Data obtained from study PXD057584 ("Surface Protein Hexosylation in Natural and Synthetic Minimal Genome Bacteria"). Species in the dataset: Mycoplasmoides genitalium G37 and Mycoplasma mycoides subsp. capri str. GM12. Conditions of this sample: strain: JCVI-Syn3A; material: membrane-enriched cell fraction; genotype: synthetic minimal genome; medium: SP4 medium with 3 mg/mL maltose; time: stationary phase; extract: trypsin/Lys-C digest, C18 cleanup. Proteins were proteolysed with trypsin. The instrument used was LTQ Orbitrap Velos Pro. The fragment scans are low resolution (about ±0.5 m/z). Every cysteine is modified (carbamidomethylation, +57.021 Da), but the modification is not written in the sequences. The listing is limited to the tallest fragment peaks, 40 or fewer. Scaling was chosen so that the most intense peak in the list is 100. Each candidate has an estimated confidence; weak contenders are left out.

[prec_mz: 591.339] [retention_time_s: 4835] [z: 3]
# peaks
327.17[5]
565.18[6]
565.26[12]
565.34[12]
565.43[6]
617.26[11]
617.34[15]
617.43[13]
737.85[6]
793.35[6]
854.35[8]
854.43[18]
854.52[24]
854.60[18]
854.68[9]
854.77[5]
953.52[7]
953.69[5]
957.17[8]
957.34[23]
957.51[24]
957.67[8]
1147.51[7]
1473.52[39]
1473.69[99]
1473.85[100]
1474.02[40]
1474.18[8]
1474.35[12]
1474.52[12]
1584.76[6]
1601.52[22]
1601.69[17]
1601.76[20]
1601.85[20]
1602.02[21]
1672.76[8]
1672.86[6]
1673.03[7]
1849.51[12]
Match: VAKPLEIVEDKDFLR
Assignment confidence: high
Molecular formula: C81H134N20O24
Cleavages seen: 4 of 14
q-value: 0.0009
Order taken from the database: P4-E9, D10-R15
Annotation: {"793.35": "y6", "1473.85": "y12", "737.85": "y12^2", "1601.52": "y13", "1672.76": "y14", "1584.76": "y13-NH3"}